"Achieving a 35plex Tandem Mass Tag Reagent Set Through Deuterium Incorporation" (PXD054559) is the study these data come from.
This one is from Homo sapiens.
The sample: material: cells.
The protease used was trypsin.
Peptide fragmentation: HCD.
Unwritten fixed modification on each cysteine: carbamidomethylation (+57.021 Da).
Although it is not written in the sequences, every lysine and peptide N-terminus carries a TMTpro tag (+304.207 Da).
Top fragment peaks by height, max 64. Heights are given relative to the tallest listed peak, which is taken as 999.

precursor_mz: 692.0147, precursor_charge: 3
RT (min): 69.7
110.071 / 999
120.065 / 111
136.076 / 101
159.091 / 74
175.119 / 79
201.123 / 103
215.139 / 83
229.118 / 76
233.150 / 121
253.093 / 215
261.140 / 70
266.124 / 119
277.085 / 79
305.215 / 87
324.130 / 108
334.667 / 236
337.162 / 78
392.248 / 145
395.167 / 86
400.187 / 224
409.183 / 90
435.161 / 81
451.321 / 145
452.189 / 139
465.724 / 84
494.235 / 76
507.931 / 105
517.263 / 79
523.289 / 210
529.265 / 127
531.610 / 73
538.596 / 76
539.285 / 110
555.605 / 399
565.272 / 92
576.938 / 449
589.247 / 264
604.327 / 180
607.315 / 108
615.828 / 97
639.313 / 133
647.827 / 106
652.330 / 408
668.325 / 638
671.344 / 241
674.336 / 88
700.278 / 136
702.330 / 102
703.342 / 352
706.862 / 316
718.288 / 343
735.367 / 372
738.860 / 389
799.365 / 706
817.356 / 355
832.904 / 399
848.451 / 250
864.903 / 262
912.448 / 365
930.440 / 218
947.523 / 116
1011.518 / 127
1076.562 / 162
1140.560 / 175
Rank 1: SM(ox)EMLVEHQAHDILT
How sure: tentative
Other possibilities: SMEM(ox)LVEHQAHDILT (tentative)
The peaks do not settle the modification site.
Protein: 26S proteasome non-ATPase regulatory subunit 13 (PSMD13, Q9UNM6)
Protein positions: 362-376
Neutral mass: 2073.022 Da
Peak assignments (first sequence):
110.071: immonium H
120.065: y1+
215.139: y2-H2O+
233.150: y2+
305.215: intact tag
324.130: int. AHD
337.162: int. HQA
392.248: b1+
395.167: int. EHQ
452.189: int. QAHD
494.235: int. VEHQ
539.285: b2+
604.327: b3-CH4SO+
639.313: b8++
668.325: b3+
703.342: b9++
735.367: b4-CH4SO+
738.860: b10++
799.365: b4+
848.451: b5-CH4SO+
864.903: b12++
912.448: b5+
947.523: b6-CH4SO+
1011.518: b6+
1076.562: b7-CH4SO+
1140.560: b7+